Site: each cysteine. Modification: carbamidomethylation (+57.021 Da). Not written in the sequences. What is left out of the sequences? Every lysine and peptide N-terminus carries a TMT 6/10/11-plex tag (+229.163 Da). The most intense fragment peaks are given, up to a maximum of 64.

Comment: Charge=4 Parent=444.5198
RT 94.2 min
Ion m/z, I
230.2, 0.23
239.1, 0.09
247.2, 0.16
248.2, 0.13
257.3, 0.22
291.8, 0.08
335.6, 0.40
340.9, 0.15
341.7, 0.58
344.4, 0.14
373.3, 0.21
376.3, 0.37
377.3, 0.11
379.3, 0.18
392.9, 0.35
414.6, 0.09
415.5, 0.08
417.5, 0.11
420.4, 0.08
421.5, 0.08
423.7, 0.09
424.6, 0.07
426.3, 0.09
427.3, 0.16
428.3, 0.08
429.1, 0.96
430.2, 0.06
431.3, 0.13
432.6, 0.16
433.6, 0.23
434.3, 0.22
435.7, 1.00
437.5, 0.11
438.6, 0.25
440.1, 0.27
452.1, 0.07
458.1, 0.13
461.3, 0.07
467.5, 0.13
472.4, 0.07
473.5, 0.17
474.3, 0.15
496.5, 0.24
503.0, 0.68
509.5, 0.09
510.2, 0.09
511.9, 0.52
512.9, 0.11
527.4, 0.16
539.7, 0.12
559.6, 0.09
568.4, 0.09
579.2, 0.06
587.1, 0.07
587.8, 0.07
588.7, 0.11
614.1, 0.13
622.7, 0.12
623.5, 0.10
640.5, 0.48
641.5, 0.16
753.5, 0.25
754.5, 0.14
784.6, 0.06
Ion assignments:
341.7,y7+++
344.4,y4++
376.3,y1
377.3,y1 isotope
392.9,y5++
496.5,b7++
511.9,y7++
527.4,b3
568.4,y8++
588.7,b9++
640.5,b4
641.5,b4 isotope
753.5,b5
754.5,b5 isotope
784.6,y5
Best match: LPSLLHTPSSHK
Match probability: 0.99
Theoretical neutral mass: 1774.0507 Da | Bonds covered: 7 of 11 | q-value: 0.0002 | Protein: Nucleolar pre-ribosomal-associated protein 1 (URB1, O60287) | Protein positions: 1345-1356 | Taxon: Homo sapiens | Measured neutral mass: 1774.050 Da

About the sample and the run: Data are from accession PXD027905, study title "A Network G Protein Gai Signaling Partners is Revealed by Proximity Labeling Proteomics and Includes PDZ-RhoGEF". organism=Homo sapiens. The proteins had been digested by trypsin. Acquisition details: instrument Orbitrap Fusion, fragmentation CID. Low-resolution MS/MS; allow 0.5 m/z on fragment masses.